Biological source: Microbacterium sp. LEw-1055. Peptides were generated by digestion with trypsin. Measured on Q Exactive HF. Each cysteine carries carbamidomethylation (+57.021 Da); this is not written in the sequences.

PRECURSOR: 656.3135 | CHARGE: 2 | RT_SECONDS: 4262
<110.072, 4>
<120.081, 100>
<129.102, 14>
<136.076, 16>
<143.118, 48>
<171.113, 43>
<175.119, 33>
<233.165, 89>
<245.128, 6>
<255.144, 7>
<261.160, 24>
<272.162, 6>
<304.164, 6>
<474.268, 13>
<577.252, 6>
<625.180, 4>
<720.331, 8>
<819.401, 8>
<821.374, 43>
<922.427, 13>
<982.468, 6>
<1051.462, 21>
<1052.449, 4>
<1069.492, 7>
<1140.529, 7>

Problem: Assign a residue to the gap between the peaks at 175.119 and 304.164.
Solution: The spacing comes out at 129.045. That corresponds to glutamate (E), residue mass 129.043.

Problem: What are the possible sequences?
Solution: FIETPFSGEER
Estimated confidence: 0.99

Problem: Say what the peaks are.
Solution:
- Imm-F, 120.081
- y1+, 175.119
- a2+, 233.165
- int(PF), 245.128
- b2+, 261.160
- y2+, 304.164
- y5+, 577.252
- y7+, 821.374
- y8+, 922.427
- y9+, 1051.462
Another precursor seems to contribute: AVASYVMDEVAR (2+, m/z 655.82): b2+ 171.113, y4+ 474.268, y6+ 720.331, y7+ 819.401, y8+ 982.468, y9+ 1069.492, y10+ 1140.529